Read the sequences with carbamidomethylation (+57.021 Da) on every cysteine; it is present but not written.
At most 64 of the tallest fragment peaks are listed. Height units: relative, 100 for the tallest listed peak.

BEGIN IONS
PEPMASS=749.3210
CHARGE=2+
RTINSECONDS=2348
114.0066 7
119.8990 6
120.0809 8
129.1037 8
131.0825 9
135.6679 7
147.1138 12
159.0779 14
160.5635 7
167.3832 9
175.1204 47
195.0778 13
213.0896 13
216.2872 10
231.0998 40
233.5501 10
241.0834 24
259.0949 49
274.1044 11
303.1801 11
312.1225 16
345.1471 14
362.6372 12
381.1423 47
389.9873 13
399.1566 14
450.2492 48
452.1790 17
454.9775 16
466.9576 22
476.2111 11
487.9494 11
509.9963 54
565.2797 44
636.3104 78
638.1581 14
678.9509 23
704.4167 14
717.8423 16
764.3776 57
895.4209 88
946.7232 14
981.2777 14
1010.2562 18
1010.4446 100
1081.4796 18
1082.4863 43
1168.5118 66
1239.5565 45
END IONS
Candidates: {"EEASADMQADFQR": 0.99}
Mods: none | Molecular formula: C60H92N18O25S | Error: +4.9 ppm | Bonds covered: 11 of 12 | Protein: Muscle, skeletal receptor tyrosine-protein kinase (MUSK, O15146) | Organism: Homo sapiens | Measured neutral mass: 1496.627 Da | Residues whose order the peaks leave open: none
Ion assignments:
120.0809: immonium F
131.0825: int AS-CO
159.0779: int AS
175.1204: y1
231.0998: a2
241.0834: b2-H2O
259.0949: b2
274.1044: int SAD
303.1801: y2
312.1225: b3-H2O
399.1566: b4-H2O
450.2492: y3
565.2797: y4
636.3104: y5
764.3776: y6
895.4209: y7
1010.4446: y8
1081.4796: y9
1168.5118: y10
1239.5565: y11

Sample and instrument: The sample is from Homo sapiens. Protease for the digest: trypsin. Tandem mass spectra were obtained by HCD.